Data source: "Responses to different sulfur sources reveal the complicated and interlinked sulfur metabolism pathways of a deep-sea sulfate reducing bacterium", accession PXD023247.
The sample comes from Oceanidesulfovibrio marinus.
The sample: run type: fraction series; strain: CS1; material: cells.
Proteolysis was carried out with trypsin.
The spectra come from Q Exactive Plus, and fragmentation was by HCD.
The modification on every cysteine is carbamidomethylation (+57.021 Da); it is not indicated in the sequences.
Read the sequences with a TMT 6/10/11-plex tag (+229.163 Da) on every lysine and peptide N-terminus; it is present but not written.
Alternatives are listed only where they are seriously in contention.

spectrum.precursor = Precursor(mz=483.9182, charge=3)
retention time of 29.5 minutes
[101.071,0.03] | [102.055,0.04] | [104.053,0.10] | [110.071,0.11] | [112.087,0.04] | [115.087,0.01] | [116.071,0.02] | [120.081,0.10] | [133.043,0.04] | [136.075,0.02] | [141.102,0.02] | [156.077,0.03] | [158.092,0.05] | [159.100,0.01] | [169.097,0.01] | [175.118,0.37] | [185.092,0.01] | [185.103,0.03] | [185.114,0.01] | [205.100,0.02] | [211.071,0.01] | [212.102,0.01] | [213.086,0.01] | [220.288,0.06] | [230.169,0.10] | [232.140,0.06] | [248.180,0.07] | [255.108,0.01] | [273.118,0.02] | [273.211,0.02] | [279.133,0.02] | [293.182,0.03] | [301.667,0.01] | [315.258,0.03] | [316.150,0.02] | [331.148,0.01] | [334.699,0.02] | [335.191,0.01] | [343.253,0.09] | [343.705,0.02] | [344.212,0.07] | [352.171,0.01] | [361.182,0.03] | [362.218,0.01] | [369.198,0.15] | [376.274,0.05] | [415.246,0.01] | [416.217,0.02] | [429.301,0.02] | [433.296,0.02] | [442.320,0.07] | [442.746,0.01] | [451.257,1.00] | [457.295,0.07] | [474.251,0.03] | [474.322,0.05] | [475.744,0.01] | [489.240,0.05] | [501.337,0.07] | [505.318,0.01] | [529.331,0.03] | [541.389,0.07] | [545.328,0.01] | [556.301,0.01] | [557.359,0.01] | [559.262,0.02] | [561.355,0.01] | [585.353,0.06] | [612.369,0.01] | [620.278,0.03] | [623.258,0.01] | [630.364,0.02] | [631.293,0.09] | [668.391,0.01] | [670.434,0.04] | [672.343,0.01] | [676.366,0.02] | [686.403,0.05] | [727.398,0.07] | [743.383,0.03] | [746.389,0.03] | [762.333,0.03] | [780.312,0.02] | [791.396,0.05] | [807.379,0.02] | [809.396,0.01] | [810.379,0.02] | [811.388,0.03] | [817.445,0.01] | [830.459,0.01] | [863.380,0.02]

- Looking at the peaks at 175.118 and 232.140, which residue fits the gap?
  Gap: 57.022 | Match: glycine (G) | Residue mass: 57.021

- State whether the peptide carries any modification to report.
  No.

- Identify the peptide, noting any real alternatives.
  {"IVVECMQEGR": "very high"}

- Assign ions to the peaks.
  175.118 (y1); 230.169 (tag ion); 104.053 (immonium M); 343.253 (b1); 442.320 (b2); 541.389 (b3); 232.140 (y2); 158.092 (y1-NH3); 489.240 (y4); 102.055 (immonium E); 133.043 (immonium C(cam)); 112.087 (immonium R-NH3); 670.434 (b4); 620.278 (y5); 101.071 (immonium Q); 315.258 (a1); 361.182 (y3); 780.312 (y6); 830.459 (b5)
Another precursor seems to contribute: NLQTMFDHGR, 3+, precursor 483.25. Ions: 369.198 (y3); 457.295 (b2); 585.353 (b3); 631.293 (y5); 686.403 (b4); 762.333 (y6); 817.445 (b5); 863.380 (y7)